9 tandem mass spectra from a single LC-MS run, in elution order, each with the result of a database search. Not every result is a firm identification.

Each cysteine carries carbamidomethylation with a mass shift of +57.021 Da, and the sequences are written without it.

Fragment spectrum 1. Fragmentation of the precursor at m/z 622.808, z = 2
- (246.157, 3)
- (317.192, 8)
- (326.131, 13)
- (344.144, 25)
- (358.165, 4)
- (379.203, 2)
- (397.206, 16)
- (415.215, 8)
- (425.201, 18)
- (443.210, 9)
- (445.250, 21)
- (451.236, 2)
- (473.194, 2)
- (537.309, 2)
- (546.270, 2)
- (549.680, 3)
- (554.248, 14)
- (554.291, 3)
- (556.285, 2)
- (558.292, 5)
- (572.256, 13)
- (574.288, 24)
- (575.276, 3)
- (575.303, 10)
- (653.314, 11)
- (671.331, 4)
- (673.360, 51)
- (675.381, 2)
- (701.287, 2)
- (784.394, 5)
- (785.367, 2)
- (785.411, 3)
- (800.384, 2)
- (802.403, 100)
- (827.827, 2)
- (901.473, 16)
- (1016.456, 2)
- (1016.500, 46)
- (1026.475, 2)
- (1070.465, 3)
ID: EVDVEVEQAAR (0.99)
Formula: C51H85N15O21 | Calculated monoisotopic mass: 1243.6044 Da | Matched intensity: 86% | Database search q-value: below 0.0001 | Precursor neutral mass: 1243.601 Da
Matched peaks:
y7 802.40
y6 673.36
y9 1016.50
b3 344.14
y5 574.29
y4 445.25
b4-H2O 425.20
y8 901.47
b5-H2O 554.25
b3-H2O 326.13
b5 572.26
b6-H2O 653.31
b4 443.21
a4 415.22
y3 317.19
y10^2 558.29
y7-H2O 784.39
b6 671.33
y2 246.16
y7-NH3 785.37
y8^2 451.24
y5-H2O 556.29

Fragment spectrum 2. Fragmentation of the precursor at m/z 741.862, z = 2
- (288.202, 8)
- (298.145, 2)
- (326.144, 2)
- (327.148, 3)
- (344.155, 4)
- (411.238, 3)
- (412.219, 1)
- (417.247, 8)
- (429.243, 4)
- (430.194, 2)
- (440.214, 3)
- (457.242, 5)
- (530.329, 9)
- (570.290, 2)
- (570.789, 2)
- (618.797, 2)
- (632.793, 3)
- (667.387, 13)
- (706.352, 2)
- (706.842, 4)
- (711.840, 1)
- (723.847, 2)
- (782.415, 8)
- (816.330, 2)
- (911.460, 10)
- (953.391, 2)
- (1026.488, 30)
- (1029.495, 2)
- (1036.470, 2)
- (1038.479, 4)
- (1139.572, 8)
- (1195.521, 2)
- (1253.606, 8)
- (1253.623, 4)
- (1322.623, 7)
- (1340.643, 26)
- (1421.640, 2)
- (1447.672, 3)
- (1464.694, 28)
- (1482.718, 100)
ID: AASNIDEDHLELR (0.99)
Formula: C61H99N19O24 | Calculated monoisotopic mass: 1481.7110 Da | Matched intensity: 81% | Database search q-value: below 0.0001 | Precursor neutral mass: 1481.709 Da
Matched peaks:
parent 1482.72
y8 1026.49
y11 1340.64
y5 667.39
y7 911.46
y4 530.33
y3 417.25
y9 1139.57
y6 782.42
y10 1253.61
y2 288.20
y11-H2O 1322.62
b5 457.24
a5 429.24
b4 344.16
b5-NH3 440.21
b11 1195.52
y9^2 iso1 570.79
b8 816.33
y9^2 570.29
y12^2 706.35
SNID internal 430.19
b4-H2O 326.14
b9 953.39
y10-NH3^2 618.80

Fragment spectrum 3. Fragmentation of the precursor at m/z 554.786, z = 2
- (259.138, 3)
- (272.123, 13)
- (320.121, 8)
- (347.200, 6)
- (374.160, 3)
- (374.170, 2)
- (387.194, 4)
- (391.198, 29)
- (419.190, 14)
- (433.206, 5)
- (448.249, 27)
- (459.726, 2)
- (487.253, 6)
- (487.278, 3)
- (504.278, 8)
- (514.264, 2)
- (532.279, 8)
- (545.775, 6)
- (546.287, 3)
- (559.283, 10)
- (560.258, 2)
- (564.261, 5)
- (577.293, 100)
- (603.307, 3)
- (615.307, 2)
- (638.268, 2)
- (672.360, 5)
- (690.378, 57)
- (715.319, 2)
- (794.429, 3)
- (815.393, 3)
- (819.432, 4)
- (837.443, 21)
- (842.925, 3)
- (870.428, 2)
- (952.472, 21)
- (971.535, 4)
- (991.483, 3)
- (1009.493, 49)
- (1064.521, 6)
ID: VGDFIETATR (0.99)
Formula: C48H77N13O17 | Calculated monoisotopic mass: 1107.5560 Da | Matched intensity: 87% | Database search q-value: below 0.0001 | Precursor neutral mass: 1107.557 Da
Matched peaks:
y5 577.29
y6 690.38
y9 1009.49
a4 391.20
y4 448.25
y8 952.47
y7 837.44
b4 419.19
b3 272.12
y5-H2O 559.28
b5 532.28
GDF internal 320.12
a5 504.28
parent-H2O^2 545.78
y3 347.20
y6-H2O 672.36
GDFI internal 433.21
y7-H2O 819.43
b8-H2O 815.39
y2-NH3 259.14
y9-H2O 991.48
b5-H2O 514.26

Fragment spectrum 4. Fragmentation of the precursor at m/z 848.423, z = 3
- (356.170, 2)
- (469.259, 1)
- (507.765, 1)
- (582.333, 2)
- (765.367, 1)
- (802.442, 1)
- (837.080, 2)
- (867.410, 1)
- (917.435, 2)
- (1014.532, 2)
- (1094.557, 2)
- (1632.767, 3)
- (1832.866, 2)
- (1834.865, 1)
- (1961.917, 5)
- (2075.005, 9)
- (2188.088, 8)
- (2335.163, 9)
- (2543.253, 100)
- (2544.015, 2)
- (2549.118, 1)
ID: AHFIIEVTPGDHPDPDLSQVEAR (0.90)
Formula: C112H171N31O37 | Calculated monoisotopic mass: 2542.2452 Da | Matched intensity: 95% | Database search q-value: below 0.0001 | Precursor neutral mass: 2542.247 Da
Matched peaks:
parent 2543.25
y19 2075.01
y21 2335.16
y20 2188.09
y18 1961.92
y15 1632.77
b3 356.17
y17 1832.87
b5 582.33
y20^2 1094.56
y9 1014.53
y7 802.44
b4 469.26
b14^2 765.37
y9^2 507.77
y16^2 867.41

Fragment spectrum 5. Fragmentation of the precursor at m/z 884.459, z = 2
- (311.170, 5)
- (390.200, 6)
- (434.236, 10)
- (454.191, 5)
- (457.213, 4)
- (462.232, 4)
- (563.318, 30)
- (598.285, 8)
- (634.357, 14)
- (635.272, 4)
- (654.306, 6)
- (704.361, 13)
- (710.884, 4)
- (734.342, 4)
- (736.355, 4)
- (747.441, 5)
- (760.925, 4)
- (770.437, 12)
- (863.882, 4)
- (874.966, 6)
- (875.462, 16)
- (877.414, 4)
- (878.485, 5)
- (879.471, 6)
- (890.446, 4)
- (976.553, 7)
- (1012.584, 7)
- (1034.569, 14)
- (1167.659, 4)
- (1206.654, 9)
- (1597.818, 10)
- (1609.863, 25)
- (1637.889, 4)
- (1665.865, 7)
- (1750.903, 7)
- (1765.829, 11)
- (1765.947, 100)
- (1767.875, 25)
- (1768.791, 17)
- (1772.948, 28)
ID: VAAGYSGQGVMLAPYVGK (0.90)
Formula: C80H126N20O23S | Calculated monoisotopic mass: 1766.9025 Da | Matched intensity: 23% | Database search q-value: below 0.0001 | Precursor neutral mass: 1766.903 Da
Matched peaks:
y5 563.32
parent-H2O^2 875.46
y6 634.36
y10 1034.57
y16 1597.82
y8 878.49
y7 747.44
b5 462.23
b10 890.45
b8 734.34
Probable second peptide in the scan: VGPGTGEGVQIGPLINEK, charge 2, m/z 882.98; its peaks: b4 311.17, y3 390.20, b7 598.29, y7 770.44

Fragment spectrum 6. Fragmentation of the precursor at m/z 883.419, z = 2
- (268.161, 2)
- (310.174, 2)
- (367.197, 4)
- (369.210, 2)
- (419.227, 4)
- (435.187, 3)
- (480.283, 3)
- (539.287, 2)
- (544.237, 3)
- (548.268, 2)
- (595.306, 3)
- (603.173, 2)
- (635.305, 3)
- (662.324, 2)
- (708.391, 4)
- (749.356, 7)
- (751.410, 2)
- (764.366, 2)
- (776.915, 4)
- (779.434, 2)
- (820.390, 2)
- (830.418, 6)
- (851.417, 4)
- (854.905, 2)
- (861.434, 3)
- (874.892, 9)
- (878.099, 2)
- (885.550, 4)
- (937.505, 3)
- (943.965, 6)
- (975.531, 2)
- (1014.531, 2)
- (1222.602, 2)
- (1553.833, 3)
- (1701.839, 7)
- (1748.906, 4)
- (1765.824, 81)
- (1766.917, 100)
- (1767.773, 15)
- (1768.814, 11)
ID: GPLEM[Oxidation]NDDVALDLGYK (0.90)
Formula: C76H120N18O28S | Calculated monoisotopic mass: 1764.8240 Da | Matched intensity: 38% | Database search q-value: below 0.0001 | Precursor neutral mass: 1764.823 Da
Matched peaks:
parent 1765.82
parent-NH3^2 874.89
y6 708.39
parent-CH4SO^2 851.42
y3 367.20
y5 595.31
b5 544.24
y4 480.28
y7 779.43
b3 268.16
y2 310.17
y15^2 854.91
y11 1222.60
y9-H2O 975.53

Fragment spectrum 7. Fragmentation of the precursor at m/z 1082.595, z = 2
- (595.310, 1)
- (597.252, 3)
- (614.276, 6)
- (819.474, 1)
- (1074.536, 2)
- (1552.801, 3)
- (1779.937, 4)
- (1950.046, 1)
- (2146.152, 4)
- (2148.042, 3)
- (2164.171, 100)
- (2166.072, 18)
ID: TLGLPIHSVTAATNSNDILAR (0.60)
Precursor neutral mass: 2163.175 Da
Matched peaks:
parent 2164.17
y17 1779.94
y15-NH3 1552.80
y10 1074.54
y19 1950.05
b8 819.47

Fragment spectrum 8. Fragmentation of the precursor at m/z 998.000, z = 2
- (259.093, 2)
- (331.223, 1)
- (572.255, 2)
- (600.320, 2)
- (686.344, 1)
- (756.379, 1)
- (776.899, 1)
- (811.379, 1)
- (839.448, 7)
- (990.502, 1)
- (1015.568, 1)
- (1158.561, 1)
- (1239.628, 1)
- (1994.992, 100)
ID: AEIEELAWVDPAAPGDRR (0.90)
Formula: C87H135N25O29 | Calculated monoisotopic mass: 1993.9858 Da | Matched intensity: 94% | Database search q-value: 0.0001 | Precursor neutral mass: 1993.985 Da
Matched peaks:
parent 1994.99
y8 839.45
b5 572.26
y5 600.32
y11 1239.63
y2 331.22
y14^2 776.90
b7 756.38

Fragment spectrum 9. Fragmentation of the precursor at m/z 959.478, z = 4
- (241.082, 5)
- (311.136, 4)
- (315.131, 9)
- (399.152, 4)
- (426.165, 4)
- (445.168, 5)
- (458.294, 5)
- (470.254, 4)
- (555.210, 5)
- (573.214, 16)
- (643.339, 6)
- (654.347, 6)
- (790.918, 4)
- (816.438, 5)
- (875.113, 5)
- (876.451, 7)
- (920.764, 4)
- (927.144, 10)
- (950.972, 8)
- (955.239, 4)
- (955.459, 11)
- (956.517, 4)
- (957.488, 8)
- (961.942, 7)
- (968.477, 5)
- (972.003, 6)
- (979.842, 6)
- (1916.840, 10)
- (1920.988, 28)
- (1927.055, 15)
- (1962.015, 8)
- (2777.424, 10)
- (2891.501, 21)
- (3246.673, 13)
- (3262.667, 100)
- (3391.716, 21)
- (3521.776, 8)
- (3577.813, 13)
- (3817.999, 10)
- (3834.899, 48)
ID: EEGQEPQFLGVIRPGEPAGEMALVGGTAHSANMVSLR (0.60)
Precursor neutral mass: 3833.883 Da
Matched peaks:
y32 3262.67
parent 3834.90
y33 3391.72
b5 573.21
y28 2777.42
EGQ internal 315.13
y19^2 950.97
b5-H2O 555.21
b2-H2O 241.08
b4-H2O 426.17
b14^2 790.92

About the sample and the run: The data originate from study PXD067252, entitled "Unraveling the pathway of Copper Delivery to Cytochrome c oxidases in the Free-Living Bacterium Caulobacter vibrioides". This one is from Caulobacter vibrioides NA1000. Enzymatic digestion was performed using trypsin. Mass spectrometer: timsTOF Pro.